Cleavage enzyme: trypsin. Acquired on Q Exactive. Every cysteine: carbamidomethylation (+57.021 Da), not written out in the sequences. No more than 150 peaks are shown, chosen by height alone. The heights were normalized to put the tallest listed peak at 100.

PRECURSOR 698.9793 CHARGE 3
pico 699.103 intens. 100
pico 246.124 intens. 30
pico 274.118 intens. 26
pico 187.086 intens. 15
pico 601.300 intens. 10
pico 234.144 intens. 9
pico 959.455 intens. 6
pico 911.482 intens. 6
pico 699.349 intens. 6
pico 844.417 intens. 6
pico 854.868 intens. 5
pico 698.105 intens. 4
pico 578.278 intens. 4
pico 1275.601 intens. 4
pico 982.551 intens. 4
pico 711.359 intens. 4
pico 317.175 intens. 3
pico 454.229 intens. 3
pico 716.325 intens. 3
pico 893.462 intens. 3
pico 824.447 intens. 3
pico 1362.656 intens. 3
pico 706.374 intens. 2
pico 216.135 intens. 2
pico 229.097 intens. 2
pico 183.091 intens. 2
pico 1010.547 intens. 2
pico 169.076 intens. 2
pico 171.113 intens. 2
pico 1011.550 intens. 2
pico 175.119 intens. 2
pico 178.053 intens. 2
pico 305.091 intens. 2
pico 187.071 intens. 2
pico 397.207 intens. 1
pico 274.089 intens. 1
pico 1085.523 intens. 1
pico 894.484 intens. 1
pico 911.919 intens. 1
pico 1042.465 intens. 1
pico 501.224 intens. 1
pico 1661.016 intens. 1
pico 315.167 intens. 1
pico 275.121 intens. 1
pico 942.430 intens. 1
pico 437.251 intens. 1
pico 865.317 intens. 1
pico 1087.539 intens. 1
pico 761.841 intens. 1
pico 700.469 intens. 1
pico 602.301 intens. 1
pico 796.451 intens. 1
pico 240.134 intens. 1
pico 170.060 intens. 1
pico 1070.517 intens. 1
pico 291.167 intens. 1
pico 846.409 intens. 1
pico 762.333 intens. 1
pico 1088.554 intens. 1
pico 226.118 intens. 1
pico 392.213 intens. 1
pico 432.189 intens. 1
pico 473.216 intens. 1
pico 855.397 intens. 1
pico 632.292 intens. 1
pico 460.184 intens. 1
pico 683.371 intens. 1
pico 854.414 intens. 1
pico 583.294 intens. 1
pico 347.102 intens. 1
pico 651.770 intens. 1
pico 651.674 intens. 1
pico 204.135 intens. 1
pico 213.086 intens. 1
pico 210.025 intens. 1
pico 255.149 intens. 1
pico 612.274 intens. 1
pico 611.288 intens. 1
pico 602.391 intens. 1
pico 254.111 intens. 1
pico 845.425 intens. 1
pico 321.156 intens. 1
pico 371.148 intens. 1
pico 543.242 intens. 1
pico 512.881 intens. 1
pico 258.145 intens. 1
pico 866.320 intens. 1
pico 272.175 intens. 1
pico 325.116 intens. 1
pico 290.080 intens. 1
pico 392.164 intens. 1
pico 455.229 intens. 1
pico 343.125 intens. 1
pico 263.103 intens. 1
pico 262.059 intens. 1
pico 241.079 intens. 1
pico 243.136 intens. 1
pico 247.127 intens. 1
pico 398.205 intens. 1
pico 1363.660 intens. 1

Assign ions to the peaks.
234.144 -> y2+ +SK | 397.207 -> y3+ +Y | 454.229 -> y4+ +G | 601.300 -> y5+ +F | 716.325 -> y6+ +D | 844.417 -> y7+ +K | 1087.539 -> y9+ +KD | 1275.601 -> y11+ +GM | 761.841 -> y13++ +CS | 854.868 -> y15++ +GE | 274.118 -> b2+ +SW | 216.135 -> y2-H2O+ | 1070.517 -> y9-NH3+ | 246.124 -> a2+ | 171.113 -> internal-LG | 187.071 -> internal-GE | 263.103 -> internal-DF | 290.080 -> internal-EC | 305.091 -> internal-CSG | 347.102 -> internal-GEC | 432.189 -> internal-GMKD | 460.184 -> internal-LGEC | 247.127 -> a2+ isotope | 275.121 -> b2+ isotope | 455.229 -> y4+ isotope | 602.301 -> y5+ isotope | 845.425 -> y7+ isotope

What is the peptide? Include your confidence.
SWLGECSGMKDKDFGYSK (99%)

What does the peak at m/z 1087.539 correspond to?
m/z 1087.539 corresponds to y9+, i.e. the last 9 residues (KDKDFGYSK), charge 1+.

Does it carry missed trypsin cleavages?
2; cleavage was missed after K10 and K12.

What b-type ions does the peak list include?
b2.

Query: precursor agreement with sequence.
A theoretical m/z of 698.9802 puts the error at -1.2 ppm.